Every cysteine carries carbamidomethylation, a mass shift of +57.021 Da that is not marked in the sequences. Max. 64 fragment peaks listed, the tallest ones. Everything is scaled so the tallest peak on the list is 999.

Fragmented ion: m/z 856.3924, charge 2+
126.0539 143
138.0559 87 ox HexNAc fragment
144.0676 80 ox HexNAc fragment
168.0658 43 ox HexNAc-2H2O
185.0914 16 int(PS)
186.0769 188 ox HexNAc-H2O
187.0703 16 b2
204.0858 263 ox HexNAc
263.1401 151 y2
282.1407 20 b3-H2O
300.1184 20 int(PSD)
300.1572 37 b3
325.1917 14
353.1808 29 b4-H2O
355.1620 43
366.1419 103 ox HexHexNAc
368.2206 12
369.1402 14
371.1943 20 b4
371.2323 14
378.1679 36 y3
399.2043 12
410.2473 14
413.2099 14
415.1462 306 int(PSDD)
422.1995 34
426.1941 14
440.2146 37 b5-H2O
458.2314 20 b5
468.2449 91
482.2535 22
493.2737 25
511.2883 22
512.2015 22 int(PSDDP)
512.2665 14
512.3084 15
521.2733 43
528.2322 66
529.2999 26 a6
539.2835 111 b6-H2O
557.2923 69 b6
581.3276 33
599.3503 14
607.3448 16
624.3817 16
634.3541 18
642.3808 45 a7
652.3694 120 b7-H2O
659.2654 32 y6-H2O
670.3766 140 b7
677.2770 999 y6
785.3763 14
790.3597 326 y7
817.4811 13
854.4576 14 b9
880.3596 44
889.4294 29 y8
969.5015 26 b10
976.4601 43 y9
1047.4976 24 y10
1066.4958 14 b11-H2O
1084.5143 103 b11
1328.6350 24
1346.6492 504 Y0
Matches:
  EGLASVLPSDDPF plus O-linked sugar of composition HexNAc1Hex1 (+365.132 Da), site not determined, probability 90%

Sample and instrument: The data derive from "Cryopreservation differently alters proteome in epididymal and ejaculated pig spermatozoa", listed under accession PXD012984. The sample comes from Sus scrofa domesticus. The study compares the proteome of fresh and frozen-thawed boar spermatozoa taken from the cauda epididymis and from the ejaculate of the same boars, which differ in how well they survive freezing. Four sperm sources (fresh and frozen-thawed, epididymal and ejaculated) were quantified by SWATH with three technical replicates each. Sample conditions: material: spermatozoa. Digestion enzyme: trypsin. Run on TripleTOF 5600.